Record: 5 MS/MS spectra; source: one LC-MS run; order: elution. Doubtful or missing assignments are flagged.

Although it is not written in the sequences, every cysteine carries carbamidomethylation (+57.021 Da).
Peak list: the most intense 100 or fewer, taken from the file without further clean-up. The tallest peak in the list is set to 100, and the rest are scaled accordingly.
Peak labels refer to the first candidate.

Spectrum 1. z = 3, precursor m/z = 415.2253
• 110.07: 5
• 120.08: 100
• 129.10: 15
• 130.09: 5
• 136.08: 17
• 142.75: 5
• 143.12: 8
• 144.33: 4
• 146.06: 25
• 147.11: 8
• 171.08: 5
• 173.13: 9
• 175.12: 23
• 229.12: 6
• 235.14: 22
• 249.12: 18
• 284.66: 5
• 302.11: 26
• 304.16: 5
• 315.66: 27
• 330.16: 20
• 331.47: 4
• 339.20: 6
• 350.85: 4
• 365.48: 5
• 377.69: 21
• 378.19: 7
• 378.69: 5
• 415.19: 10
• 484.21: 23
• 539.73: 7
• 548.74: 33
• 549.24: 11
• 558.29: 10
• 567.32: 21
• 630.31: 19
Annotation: none
Shortlist: unknown
Observed mass: 1242.654 Da

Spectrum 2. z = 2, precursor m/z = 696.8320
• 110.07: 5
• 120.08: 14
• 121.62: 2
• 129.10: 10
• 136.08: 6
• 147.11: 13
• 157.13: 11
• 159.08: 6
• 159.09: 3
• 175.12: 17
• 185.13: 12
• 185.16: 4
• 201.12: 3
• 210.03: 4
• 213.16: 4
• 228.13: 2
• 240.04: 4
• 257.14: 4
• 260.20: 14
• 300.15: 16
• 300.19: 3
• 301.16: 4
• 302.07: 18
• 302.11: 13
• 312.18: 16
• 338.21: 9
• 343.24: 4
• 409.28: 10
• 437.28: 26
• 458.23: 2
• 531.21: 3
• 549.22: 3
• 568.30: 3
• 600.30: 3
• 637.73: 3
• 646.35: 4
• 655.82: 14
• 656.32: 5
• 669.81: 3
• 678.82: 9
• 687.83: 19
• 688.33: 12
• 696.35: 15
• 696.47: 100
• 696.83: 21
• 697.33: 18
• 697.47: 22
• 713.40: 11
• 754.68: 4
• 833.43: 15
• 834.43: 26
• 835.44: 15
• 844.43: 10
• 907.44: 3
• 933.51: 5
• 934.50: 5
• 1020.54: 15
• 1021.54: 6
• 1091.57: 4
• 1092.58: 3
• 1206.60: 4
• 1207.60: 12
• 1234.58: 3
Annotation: none
Shortlist: no peptide assigned
Observed mass: 1391.649 Da

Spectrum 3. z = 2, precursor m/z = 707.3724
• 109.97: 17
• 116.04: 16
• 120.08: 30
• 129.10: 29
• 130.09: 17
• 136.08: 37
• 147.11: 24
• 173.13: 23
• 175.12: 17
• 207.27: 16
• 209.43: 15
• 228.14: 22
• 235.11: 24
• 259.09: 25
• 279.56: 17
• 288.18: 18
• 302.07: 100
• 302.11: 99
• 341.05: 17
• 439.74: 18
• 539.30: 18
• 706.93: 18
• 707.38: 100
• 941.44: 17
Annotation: none
Shortlist: no confident match
Observed mass: 1412.730 Da

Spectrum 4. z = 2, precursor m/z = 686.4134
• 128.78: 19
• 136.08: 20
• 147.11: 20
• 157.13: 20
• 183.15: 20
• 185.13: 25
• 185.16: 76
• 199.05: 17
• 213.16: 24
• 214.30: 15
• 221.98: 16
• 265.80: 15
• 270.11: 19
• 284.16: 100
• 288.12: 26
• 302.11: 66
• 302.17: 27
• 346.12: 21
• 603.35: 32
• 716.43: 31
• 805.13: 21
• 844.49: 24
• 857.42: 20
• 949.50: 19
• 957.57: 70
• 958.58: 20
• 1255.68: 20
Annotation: 147.11 y(1) +K, 603.35 y(6), 716.43 y(7) +L, 844.49 y(8) +Q, 957.57 y(9) +L, 302.17 b(3) +STL, 284.16 b(3)-H2O, 958.58 y(9) M+1
Shortlist:
* STLLLQLSGQLAK 99%
Cleavages seen: 6 of 12; Observed mass: 1370.812 Da

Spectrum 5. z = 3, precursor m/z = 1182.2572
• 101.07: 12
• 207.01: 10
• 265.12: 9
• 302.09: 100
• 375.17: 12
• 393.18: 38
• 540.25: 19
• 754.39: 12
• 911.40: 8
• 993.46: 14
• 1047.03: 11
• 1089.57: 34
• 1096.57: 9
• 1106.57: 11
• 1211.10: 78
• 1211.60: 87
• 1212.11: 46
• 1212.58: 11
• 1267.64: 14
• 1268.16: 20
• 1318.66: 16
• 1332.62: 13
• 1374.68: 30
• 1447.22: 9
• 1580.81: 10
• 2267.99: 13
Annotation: 1089.57 y(12), 1374.68 y(15) +AVD, 1211.10 y(24)++, 1267.64 y(25)++ +I, 265.12 b(2) +YT, 393.18 b(3) +Q, 540.25 b(4) +F, 1096.57 y(22)-NH3++, 375.17 b(3)-H2O, 993.46 b(8)-H2O, 101.07 imm Q, 1211.60 y(24)++ M+1, 1212.11 y(24)++ M+2
Shortlist:
* YTQFLEQTIPDNLEDLHIAVDGANGATSGLVSR 60%
* none of these 40%
Observed mass: 3543.750 Da

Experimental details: The sample: organism: Liquorilactobacillus hordei; strain: TMW 1.1822; material: whole culture cells; treatment: none (single culture); time: 10 hour; medium: water kefir medium. Proteins were subjected to digestion with trypsin. MS/MS on Q Exactive HF, fragmentation by HCD.